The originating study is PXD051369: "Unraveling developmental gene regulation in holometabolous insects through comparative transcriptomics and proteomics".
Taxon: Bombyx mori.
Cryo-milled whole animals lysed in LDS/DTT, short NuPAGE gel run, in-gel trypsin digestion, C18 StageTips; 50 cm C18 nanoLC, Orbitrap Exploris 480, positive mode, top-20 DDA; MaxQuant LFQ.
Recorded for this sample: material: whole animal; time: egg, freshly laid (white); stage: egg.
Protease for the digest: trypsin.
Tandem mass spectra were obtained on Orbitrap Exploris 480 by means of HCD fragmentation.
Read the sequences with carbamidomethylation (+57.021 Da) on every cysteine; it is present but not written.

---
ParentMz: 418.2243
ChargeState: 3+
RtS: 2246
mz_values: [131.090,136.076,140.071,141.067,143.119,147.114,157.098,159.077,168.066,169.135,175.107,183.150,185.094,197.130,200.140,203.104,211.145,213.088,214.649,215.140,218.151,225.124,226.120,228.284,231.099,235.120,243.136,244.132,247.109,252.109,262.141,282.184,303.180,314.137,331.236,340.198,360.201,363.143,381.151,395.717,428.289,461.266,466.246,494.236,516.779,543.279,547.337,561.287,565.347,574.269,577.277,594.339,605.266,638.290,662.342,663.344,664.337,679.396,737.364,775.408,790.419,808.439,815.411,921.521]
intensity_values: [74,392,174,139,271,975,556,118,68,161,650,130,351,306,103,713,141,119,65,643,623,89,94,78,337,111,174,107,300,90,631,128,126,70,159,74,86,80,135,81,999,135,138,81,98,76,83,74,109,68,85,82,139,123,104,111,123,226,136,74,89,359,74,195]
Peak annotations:
y1	147.114
y2	218.151
y3	331.236
y4	428.289
y4²⁺	214.649
y5	565.347
y6	679.396
y6²⁺	340.198
y7	808.439
y8	921.521
y8²⁺	461.266
b2	203.104
b5	574.269
y2-H2O	200.140
y7-H2O	790.419
y7-H2O²⁺	395.717
y9-H2O²⁺	516.779
b2-H2O	185.094
b3-H2O	314.137
a2	175.107
internal-PL-CO	183.150
internal-PL	211.145
internal-TE-H2O	213.088
internal-EL-CO	215.140
internal-EL-H2O	225.124
internal-TE	231.099
internal-HP	235.120
internal-EL	243.136
internal-NH	252.109
internal-PLA	282.184
internal-LENH	494.236
Sequence: TTELENHPLAK, 99%
PTMs: none | Formula: C54H89N15O19 | Theoretical neutral mass: 1251.6459 Da | Bond coverage: 9 of 10 | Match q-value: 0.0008 | Observed mass: 1251.651 Da